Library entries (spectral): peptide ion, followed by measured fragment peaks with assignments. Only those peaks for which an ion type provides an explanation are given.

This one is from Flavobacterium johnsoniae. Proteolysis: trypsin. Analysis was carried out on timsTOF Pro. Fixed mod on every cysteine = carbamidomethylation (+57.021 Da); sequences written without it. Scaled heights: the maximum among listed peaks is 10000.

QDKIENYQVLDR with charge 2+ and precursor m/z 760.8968
(467.262 163) b4-H2O
(502.305 186) y4
(597.290 319) b5-NH3
(614.322 225) b5
(630.348 173) y5
(639.352 112) y10(2+)
(728.357 203) b6
(751.875 1346) p-H2O(2+)
(907.447 122) y7
(1019.480 196) b8
(1036.502 244) y8
(1277.685 347) y10
(1520.768 10000) p
Assignment confidence: 90%

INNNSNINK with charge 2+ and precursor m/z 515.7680
(228.134 1423) b2
(261.159 1196) y2
(374.235 1384) y3
(429.208 569) internal NSNI
(459.221 808) y8(2+)
(471.255 484) y4-NH3
(507.255 1167) p-NH3(2+)
(543.250 1733) b5
(557.315 457) y5-H2O
(575.314 2844) y5
(657.299 814) b6
(689.360 2281) y6
(786.373 2173) y7-NH3
(803.400 10000) y7
(900.418 2318) y8-NH3
(917.444 8730) y8
Assignment confidence: 99%